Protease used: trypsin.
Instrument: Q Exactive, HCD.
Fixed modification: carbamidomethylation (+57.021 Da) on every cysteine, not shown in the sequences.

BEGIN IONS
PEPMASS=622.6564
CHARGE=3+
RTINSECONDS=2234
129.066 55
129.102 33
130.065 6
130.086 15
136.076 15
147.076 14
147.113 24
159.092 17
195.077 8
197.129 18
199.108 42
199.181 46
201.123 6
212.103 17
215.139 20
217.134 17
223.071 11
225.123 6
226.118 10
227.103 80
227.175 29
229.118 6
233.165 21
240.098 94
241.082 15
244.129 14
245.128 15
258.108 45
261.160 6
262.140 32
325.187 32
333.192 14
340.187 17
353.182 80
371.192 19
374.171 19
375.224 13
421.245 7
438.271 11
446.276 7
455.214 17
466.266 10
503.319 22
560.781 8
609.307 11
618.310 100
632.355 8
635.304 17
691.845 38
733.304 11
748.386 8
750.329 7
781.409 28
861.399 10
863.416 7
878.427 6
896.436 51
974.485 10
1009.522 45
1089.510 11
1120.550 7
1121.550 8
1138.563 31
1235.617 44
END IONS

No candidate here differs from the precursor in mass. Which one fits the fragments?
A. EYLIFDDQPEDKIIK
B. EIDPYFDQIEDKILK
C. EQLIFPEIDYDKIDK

EQLIFPEIDYDKIDK, listed as C. b and y ions with a match: 1 for A, 2 for B and 14 for C.

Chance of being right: 0.99
Matched peaks: 147.113 y1, 262.140 y2, 375.224 y3, 503.319 y4, 781.409 y6, 896.436 y7, 1009.522 y8, 1138.563 y9, 1235.617 y10, 618.310 y10 2+, 691.845 y11 2+, 748.386 y12 2+, 258.108 b2, 371.192 b3, 129.102 y1-H2O, 130.086 y1-NH3, 244.129 y2-H2O, 878.427 y7-H2O, 1120.550 y9-H2O, 560.781 y9-H2O 2+, 609.307 y10-H2O 2+, 240.098 b2-H2O, 241.082 b2-NH3, 353.182 b3-H2O, 466.266 b4-H2O, 199.108 int(PE-CO), 199.181 int(LI-CO), 201.123 int(ID-CO), 217.134 int(FP-CO), 227.103 int(PE), 227.175 int(LI), 229.118 int(ID), 233.165 int(IF-CO), 245.128 int(FP), 261.160 int(IF), 340.187 int(PEI), 374.171 int(FPE), 455.214 int(PEID), 733.304 int(PEIDYD), 136.076 Y immonium, 1121.550 y9-H2O 13C